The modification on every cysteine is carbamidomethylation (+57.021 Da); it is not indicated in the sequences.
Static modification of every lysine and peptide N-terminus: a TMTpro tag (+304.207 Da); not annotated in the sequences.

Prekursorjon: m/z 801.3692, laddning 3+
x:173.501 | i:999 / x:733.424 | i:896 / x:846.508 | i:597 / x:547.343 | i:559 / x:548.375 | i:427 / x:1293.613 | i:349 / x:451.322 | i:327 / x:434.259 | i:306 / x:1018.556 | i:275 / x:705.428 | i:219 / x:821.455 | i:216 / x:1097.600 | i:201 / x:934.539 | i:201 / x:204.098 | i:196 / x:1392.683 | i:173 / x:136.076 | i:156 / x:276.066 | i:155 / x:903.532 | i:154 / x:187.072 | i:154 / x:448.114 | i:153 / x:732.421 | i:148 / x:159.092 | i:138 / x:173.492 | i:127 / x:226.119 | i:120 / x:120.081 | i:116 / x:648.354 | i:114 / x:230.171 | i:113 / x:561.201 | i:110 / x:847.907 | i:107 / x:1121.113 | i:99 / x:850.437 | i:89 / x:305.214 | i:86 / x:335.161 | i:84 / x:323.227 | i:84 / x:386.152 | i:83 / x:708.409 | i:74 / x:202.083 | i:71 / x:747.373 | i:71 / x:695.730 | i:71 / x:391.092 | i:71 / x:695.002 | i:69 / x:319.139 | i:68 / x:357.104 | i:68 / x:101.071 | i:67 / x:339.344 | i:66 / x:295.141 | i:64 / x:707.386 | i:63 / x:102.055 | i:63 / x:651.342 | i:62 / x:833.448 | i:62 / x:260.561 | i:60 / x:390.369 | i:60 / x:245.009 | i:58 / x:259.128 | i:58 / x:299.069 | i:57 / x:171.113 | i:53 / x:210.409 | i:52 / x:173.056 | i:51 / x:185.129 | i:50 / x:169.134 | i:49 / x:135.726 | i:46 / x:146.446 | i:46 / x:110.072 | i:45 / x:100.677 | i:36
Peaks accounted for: {"y2": 204.098, "b1": 434.259, "b2": 547.343, "b3": 733.424, "b4": 846.508, "b5": 903.532, "b6": 1018.556, "b8": 1293.613, "b9": 1392.683, "y2-NH3": 187.072, "a3": 705.428, "int DCD": 391.092, "int GDCD": 448.114, "imm E": 102.055, "imm W": 159.092, "tag ion": 305.214}
Putative peptide: ELWLGDCDVTNSGCSSLAN
Match probability: 0.99
Elemental formula: C93[13C]7H157N25[15N]2O37S2; Monoisotopic mass: 2401.0851 Da; Explained intensity: 44%; Bonds covered: 9 of 18; Protein: Ribonuclease inhibitor (Rnh1, Q91VI7); Observed mass: 2401.086 Da; Specificity: one end was not made by the enzyme

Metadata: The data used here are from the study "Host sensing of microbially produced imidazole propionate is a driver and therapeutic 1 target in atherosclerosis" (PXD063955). Material from Mus musculus was analysed. Enzyme used for proteolysis: trypsin. The instrument in this experiment was Orbitrap Fusion; ions were fragmented by HCD.